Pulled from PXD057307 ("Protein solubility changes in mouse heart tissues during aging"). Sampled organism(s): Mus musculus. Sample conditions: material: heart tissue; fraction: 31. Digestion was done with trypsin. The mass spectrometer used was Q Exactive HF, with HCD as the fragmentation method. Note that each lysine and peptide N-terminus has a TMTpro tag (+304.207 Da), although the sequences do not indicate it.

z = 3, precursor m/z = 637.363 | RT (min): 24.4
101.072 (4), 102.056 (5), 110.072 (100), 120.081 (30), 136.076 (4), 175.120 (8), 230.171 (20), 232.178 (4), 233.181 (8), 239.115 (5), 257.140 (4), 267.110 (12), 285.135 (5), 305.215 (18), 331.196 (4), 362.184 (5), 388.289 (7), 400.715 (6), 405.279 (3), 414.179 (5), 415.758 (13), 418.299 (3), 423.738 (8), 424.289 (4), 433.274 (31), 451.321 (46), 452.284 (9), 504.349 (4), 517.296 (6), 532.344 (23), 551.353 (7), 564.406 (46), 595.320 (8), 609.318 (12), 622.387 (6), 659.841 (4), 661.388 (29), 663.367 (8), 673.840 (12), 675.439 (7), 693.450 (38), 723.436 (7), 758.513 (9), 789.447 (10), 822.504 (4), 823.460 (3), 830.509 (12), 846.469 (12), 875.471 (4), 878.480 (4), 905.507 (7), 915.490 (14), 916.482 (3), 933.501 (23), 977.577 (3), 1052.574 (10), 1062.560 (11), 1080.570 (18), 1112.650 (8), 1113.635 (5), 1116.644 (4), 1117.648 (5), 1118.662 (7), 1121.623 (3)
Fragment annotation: 101.072 imm. Q, 102.056 imm. E, 110.072 imm. H, 120.081 imm. F, 239.115 internal HE-CO, 257.140 internal FH-CO, 267.110 internal HE, 285.135 internal FH, 305.215 whole tag, 405.279 a1, 414.179 internal FHE, 415.758 y4(2+), 433.274 b1, 451.321 y1, 504.349 a2, 532.344 b2, 564.406 y2, 609.318 b8(2+), 661.388 b3, 673.840 b9(2+), 675.439 y3-H2O, 693.450 y3, 789.447 b4, 830.509 y4, 846.469 b5, 905.507 a6, 915.490 b6-H2O, 916.482 b6-NH3, 933.501 b6, 977.577 y5, 1052.574 a7, 1062.560 b7-H2O, 1080.570 b7, 1121.623 y7
Top candidate: QVEQGSFHELK, 0.99
Mods: only the fixed ones
Explained intensity: 75%
Cleavages seen: 10 of 10
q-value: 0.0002
Order not fixed by the main ion series: none